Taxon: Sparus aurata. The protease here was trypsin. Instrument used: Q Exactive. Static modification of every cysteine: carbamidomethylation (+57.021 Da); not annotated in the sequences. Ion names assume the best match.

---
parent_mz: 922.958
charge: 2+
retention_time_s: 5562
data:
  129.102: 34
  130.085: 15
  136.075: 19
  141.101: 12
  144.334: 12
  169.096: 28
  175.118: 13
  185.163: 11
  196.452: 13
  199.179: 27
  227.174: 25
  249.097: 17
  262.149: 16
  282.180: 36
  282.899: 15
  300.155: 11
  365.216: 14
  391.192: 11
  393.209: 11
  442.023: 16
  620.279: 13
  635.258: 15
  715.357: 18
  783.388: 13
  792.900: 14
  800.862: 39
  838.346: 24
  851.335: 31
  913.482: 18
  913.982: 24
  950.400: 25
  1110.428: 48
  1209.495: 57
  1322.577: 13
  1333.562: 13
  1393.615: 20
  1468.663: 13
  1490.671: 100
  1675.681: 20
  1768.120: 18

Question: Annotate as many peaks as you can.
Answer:
m/z 175.118: y(1) +R
m/z 262.149: y(2) +S
m/z 391.192: y(3) +E
m/z 635.258: y(5) +ED
m/z 851.335: y(7) +SE
m/z 950.400: y(8) +V
m/z 1110.428: y(9) +C
m/z 1209.495: y(10) +V
m/z 1322.577: y(11) +I
m/z 1393.615: y(12) +A
m/z 1490.671: y(13) +P
m/z 227.174: b(2) +LL
m/z 800.862: y(14)-H2O^2
m/z 199.179: a(2)
m/z 141.101: internal PA-CO
m/z 169.096: internal PA
m/z 282.180: internal PAI

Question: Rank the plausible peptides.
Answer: LLQPAIVCVSEEDESR
Chance of being right: 99%

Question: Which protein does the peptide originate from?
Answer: mitogen-activated protein kinase kinase kinase (MAP3K6, A0A671XJC7), residues 519 to 534.

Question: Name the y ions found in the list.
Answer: y1, y2, y3, y5, y7, y8, y9, y10, y11, y12 and y13.

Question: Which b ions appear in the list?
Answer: b2.